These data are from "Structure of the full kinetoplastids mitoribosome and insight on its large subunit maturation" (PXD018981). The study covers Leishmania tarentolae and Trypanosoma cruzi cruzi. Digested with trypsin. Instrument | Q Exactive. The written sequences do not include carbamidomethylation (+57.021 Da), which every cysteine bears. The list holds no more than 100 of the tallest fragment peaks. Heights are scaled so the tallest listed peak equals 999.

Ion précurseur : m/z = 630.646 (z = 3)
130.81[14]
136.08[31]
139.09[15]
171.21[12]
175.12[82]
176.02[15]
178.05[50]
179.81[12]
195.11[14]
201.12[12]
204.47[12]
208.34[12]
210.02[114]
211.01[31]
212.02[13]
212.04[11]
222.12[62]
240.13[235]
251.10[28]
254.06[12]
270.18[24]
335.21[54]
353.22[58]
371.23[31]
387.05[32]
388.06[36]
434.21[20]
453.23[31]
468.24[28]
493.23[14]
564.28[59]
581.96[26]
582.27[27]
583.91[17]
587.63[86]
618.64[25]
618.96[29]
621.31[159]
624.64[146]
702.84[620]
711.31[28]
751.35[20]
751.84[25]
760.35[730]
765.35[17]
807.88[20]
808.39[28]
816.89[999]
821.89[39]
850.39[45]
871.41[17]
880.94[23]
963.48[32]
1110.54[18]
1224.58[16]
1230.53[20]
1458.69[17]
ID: EKLDYNFIREEFMR
Confidence: almost certain
Runners-up: none in contention
Mods: none; Molecular formula: C85H128N22O25S; Calculated mass: 1888.9142 Da; Intensity explained: 81%; Backbone bonds with an ion: 11 of 13; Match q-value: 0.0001; Precursor neutral mass: 1888.916 Da
Fragment annotation: 175.12: y1 | 453.23: y3 | 582.27: y4 | 711.31: y5 | 434.21: y6^2 | 564.28: y8^2 | 621.31: y9^2 | 702.84: y10^2 | 760.35: y11^2 | 816.89: y12^2 | 880.94: y13^2 | 587.63: y13^3 | 371.23: b3 | 850.39: y6-NH3 | 963.48: y7-NH3 | 1110.54: y8-NH3 | 1224.58: y9-NH3 | 751.35: y11-H2O^2 | 751.84: y11-NH3^2 | 808.39: y12-NH3^2 | 240.13: b2-H2O | 353.22: b3-H2O | 468.24: b4-H2O | 624.64: precursor-H2O^3 | 136.08: Imm-Y